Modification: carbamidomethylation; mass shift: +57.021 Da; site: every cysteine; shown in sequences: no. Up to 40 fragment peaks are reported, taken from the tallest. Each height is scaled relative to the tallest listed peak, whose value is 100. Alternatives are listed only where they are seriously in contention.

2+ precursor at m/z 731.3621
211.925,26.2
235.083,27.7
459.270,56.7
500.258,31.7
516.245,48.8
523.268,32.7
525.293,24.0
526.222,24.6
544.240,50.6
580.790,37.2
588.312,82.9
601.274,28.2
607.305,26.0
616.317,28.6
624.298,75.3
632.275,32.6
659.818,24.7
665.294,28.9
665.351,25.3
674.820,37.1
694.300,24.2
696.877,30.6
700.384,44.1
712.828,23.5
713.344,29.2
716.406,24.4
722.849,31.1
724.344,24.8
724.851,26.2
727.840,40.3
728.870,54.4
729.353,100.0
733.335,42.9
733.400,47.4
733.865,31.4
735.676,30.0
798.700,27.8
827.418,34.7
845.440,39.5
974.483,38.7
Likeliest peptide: LTSDAEEKENVAR
Confidence: high
Elemental formula: C59H100N18O25 | Calculated monoisotopic mass: 1460.7107 Da | Precursor mass error: -0.7 ppm | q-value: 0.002 | Specificity: one end was not made by the enzyme
Fragment matches: 459.270 is y(4), 523.268 is y(9) 2+, 580.790 is y(10) 2+, 588.312 is y(5), 624.298 is y(11) 2+, 674.820 is y(12) 2+, 716.406 is y(6), 722.849 is prec-NH3 2+, 845.440 is y(7), 974.483 is y(8)

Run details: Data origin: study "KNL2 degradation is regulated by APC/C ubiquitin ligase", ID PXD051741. The specimen is from Arabidopsis thaliana. The sample: extract: IgG bead affinity purification, in-gel tryptic digest. Enzymatic digestion was performed using trypsin. Instrument: maXis.